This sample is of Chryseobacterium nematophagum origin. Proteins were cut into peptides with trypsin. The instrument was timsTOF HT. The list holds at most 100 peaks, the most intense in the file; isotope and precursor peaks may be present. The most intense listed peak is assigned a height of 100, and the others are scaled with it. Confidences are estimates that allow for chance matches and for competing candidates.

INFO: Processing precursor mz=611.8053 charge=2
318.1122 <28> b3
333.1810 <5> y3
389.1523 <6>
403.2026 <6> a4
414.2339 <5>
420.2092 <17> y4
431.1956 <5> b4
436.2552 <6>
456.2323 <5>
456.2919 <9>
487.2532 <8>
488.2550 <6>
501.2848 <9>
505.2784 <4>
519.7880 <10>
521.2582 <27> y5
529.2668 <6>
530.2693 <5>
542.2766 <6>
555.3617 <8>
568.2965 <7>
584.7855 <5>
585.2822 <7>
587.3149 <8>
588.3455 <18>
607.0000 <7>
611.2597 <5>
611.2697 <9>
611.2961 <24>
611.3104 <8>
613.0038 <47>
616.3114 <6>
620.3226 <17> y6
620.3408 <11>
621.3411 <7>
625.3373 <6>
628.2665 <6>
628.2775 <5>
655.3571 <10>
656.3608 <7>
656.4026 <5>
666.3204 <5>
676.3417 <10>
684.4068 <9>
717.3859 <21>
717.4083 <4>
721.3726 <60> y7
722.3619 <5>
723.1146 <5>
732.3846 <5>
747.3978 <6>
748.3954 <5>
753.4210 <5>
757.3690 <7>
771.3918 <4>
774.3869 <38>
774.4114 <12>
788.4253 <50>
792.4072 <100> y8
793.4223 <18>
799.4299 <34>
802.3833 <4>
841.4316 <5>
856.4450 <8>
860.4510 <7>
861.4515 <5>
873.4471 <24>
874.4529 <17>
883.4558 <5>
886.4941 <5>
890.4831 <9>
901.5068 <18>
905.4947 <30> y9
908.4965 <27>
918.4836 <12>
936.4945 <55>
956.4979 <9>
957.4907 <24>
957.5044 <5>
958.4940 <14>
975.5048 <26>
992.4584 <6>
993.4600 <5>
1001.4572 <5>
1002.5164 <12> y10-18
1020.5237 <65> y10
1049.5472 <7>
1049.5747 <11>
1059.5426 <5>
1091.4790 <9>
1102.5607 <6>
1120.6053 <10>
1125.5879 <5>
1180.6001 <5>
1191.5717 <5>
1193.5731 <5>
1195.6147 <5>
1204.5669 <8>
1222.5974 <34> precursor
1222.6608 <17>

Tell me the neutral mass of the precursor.
(m/z − 1.00728) × 2 = 1221.596 Da.

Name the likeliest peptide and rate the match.
#1 AMDIATVTSGEK - 99%

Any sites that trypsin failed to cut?
None present.

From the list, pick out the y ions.
y3, y4, y5, y6, y7, y8, y9 and y10.

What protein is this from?
T9SS C-terminal target domain-containing protein (D1632_00030, A0A3M7LGI3), residues 41 to 52.